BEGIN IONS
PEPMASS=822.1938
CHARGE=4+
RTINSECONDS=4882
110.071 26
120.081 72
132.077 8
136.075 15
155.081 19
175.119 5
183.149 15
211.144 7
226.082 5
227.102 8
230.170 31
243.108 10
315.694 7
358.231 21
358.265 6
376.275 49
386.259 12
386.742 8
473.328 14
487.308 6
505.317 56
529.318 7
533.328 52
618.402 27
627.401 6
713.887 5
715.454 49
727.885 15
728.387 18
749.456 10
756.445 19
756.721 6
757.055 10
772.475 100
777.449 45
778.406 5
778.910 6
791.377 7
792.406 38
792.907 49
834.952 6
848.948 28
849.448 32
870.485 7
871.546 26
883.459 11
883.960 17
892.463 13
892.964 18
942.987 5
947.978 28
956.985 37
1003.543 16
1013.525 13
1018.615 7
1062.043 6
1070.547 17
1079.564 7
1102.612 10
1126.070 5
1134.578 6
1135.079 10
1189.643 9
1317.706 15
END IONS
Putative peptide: (+229.16)-GVFPFPEVSQHELSEINQFVGPLEK(+229.16)
Reliability: 0.99
Molecular formula: C147[13C]8H235N33[15N]2O43
Theoretical neutral mass: 3284.7487 Da
Precursor error: -0.8 ppm
Share of listed intensity explained: 88%
Backbone bonds with an ion: 21 of 24
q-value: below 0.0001
Protein's organism: Mus musculus
Residues whose order the peaks leave open: G1-V2, P4-F5, P6-E7
Fragment ions: H immonium 110.071 | F immonium 120.081 | internal GP 155.081 | internal PL-CO 183.149 | internal PL 211.144 | internal PE 227.102 | whole tag 230.170 | internal NQ 243.108 | y4++ 358.231 | a2 358.265 | y1 376.275 | b2 386.259 | y5++ 386.742 | y2-H2O 487.308 | y2 505.317 | b3 533.328 | y3 618.402 | y4 715.454 | b11++ 727.885 | b11++ isotope 728.387 | a5 749.456 | y5 772.475 | b5 777.449 | b12++ 792.406 | b12++ isotope 792.907 | b13++ 848.948 | b13++ isotope 849.448 | y6 871.546 | b14-H2O++ 883.459 | b14-H2O++ isotope 883.960 | b14++ 892.463 | b14++ isotope 892.964 | b15-H2O++ 947.978 | b15++ 956.985 | b7 1003.543 | b16++ 1013.525 | y7 1018.615 | b17-NH3++ 1062.043 | b17++ 1070.547 | b8 1102.612 | b18-NH3++ 1126.070 | b18++ 1134.578 | b18++ isotope 1135.079 | b9 1189.643 | b10 1317.706

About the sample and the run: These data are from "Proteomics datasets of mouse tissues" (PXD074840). Source species: Mus musculus. The sample: strain: C57BL/6N; sex: male and female mixed in TMT set. Digestion was done with trypsin. Acquisition: HCD on Orbitrap Exploris 240.